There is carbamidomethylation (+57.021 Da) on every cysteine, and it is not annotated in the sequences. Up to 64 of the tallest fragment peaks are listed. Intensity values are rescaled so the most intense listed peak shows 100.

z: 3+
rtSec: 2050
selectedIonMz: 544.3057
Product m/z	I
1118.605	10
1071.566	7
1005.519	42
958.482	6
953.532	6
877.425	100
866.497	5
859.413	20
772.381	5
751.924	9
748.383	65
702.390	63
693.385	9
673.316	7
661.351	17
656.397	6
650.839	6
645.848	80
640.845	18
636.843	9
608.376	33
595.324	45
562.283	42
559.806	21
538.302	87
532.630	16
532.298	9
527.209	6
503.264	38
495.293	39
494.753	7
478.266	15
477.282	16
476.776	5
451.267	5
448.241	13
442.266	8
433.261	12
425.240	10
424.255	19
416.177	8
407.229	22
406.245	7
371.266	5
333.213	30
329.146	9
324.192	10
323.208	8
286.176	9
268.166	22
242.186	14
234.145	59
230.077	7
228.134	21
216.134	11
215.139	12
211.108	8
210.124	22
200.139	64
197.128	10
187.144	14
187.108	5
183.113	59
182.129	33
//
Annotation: 234.145 y(2) +SK, 333.213 y(3) +V, 448.241 y(4) +D, 562.283 y(5) +N, 661.351 y(6) +V, 748.383 y(7) +S, 877.425 y(8) +E, 1005.519 y(9) +K, 503.264 y(9)++, 1118.605 y(10) +L, 559.806 y(10)++, 595.324 y(11)++ +A, 645.848 y(12)++ +T, 702.390 y(13)++ +L, 751.924 y(14)++ +V, 228.134 b(2) +QV, 442.266 b(4) +LT, 216.134 y(2)-H2O, 859.413 y(8)-H2O, 494.753 y(9)-NH3++, 636.843 y(12)-H2O++, 693.385 y(13)-H2O++, 210.124 b(2)-H2O, 211.108 b(2)-NH3, 323.208 b(3)-H2O, 324.192 b(3)-NH3, 424.255 b(4)-H2O, 425.240 b(4)-NH3, 495.293 b(5)-H2O, 608.376 b(6)-H2O, 866.497 b(8)-NH3, 433.261 b(8)-H2O++, 953.532 b(9)-NH3, 476.776 b(9)-H2O++, 640.845 b(12)-H2O++, 200.139 a(2), 538.302 p-H2O+++, 187.108 SV internal, 187.144 LT-CO internal, 197.128 LT-H2O internal, 215.139 LT internal, 230.077 ND internal, 242.186 LK internal, 268.166 LTA-H2O internal, 286.176 LTA internal, 329.146 VND internal, 416.177 SVND internal
Sequence: QVLTALKESVNDVSK
How sure: 0.99
Also possible: none found
Modified residues: none | Chemical formula: C70H123N19O25 | Matched intensity: 84% | Bond coverage: 13 of 14 | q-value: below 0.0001 | Protein: Uncharacterized protein (CTHT_0052320, G0SDM6) | Position in protein: 268-282 | Taxon: Chaetomium thermophilum | Residues whose order the peaks leave open: S14-K15

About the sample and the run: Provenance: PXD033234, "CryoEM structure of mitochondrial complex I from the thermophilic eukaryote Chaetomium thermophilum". The sample is from Thermochaetoides thermophila. Experimental condition: material: purified mitochondrial complex I. Digestion: trypsin. The spectra come from Orbitrap Fusion Lumos, and fragmentation was by HCD.